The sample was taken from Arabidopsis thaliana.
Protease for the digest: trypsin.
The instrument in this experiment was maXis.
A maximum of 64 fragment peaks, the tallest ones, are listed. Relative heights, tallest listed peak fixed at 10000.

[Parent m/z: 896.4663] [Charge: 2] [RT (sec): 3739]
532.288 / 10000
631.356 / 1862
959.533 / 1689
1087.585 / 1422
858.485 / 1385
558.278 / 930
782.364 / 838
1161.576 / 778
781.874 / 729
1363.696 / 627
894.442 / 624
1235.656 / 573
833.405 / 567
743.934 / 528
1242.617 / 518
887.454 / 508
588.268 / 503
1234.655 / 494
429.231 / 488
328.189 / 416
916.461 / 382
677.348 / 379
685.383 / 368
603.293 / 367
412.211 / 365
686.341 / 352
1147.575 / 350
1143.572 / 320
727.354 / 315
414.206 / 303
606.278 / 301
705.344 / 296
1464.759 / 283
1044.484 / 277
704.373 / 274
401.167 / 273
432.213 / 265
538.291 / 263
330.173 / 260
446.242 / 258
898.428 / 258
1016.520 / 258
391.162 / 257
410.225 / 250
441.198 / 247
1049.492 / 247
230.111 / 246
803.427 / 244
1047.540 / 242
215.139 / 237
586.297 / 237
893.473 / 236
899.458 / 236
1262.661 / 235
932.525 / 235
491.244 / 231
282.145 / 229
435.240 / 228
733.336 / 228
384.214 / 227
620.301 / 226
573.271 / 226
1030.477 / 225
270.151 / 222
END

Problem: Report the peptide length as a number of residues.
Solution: The peptide has 15 residues.

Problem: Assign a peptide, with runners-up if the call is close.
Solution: VDITEFQTNLVPYPR (0.99)

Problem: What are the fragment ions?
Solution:
mz,ion
532.288,y4
631.356,y5
959.533,y8
1087.585,y9
858.485,y7
558.278,b5
1161.576,b10
1363.696,y11
1235.656,y10+i
833.405,b7
1242.617,b11-H2O
887.454,precursor-H2O²⁺
1234.655,y10
429.231,b4
328.189,b3
677.348,a6
1143.572,b10-H2O
705.344,b6
1464.759,y12
215.139,internal IT
435.240,y3
1030.477,b9-H2O

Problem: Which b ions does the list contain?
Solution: b3, b4, b5, b6, b7 and b10.